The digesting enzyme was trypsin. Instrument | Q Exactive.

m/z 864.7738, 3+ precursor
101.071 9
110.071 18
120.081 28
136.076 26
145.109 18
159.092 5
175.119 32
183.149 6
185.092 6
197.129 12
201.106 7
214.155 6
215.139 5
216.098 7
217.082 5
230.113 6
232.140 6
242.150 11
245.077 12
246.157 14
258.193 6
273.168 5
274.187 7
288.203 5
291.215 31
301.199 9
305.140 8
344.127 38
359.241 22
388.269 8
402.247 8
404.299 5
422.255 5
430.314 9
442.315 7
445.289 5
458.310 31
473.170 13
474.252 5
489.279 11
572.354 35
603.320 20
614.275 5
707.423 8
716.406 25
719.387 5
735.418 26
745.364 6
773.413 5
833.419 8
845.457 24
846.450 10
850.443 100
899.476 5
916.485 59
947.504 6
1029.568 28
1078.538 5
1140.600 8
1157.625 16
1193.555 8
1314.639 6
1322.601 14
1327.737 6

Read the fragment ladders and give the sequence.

Precursor m/z 864.7738, charge 3+, neutral mass 2591.300 Da.

y series from the C-terminal end, starting value H2O + H+ (19.018):
y1 175.119: +156.101 = R
y2 274.187: +99.068 = V
y3 402.247: +128.060 = Q
y4 489.279: +87.032 = S
y5 603.320: +114.041 = N
y6 716.406: +113.086 = L/I
y7 845.457: +129.051 = E
y8 916.485: +71.028 = A
y9 1029.568: +113.083 = L/I
y10 1157.625: +128.057 = Q
Final y -> MH+: 1434.68 = a gap of unknown composition

The b-ion series, read from the N-terminus, with a start of 1.007 (one proton):
b1 246.157: +245.150 = T with the terminal +144.10
b2 359.241: +113.084 = L/I
b3 458.310: +99.069 = V
b4 572.354: +114.044 = N
b5 735.418: +163.064 = Y
b6 850.443: +115.025 = D
b7 947.504: +97.061 = P
b8 1078.538: +131.034 = M
b9 1193.555: +115.017 = D
b10 1322.601: +129.046 = E

b 1322.601 plus y 1157.625 differs from the neutral mass plus two protons by 113.09 = L/I

It matches [iTRAQ4plex]-TLVNYDPMDEIQIAEINSQVR, which is 2591.302 Da by calculation. These steps cannot tell L from I.

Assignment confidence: 99%
Marked peaks: imm Q = 101.071, imm Y = 136.076, tag ion = 145.109, y1 = 175.119, IQ-CO internal = 214.155, SQ internal = 216.098, DE-CO internal = 217.082, IQ internal = 242.150, DE internal = 245.077, b1 = 246.157, y2 = 274.187, DPM internal = 344.127, b2 = 359.241, y3 = 402.247, a3 = 430.314, b3 = 458.310, PMDE internal = 473.170, y4 = 489.279, b4 = 572.354, y5 = 603.320, a5 = 707.423, y6 = 716.406, b5 = 735.418, y19+++ = 745.364, b6-NH3 = 833.419, y7 = 845.457, b6 = 850.443, y8 = 916.485, b7 = 947.504, y9 = 1029.568, b8 = 1078.538, y10-NH3 = 1140.600, y10 = 1157.625, b9 = 1193.555, b10 = 1322.601